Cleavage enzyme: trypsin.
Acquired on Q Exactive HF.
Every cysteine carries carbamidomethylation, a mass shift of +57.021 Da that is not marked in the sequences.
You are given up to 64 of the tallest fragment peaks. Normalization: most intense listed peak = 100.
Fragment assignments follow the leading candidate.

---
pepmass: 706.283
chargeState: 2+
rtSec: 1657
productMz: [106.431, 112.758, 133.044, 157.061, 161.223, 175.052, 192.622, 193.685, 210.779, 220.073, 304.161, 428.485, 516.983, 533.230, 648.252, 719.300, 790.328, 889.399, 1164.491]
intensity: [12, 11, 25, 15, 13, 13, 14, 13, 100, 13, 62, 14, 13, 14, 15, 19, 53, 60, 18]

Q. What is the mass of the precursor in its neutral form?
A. 1410.551 Da, i.e. (m/z − 1.00728) × 2.

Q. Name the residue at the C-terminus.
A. Arginine, written R.

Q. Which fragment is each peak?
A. 304.16 is y2, 533.23 is y4, 648.25 is y5, 719.30 is y6, 790.33 is y7, 889.40 is y8, 1164.49 is y11, 133.04 is a1, 220.07 is a2

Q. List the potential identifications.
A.
#1 CSSGMVAADNDER: 99%

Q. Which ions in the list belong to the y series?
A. y2, y4, y5, y6, y7, y8 and y11.

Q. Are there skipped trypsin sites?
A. No.

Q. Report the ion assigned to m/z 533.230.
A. m/z 533.230, ion y4, the last 4 residues (NDER), charge 1+.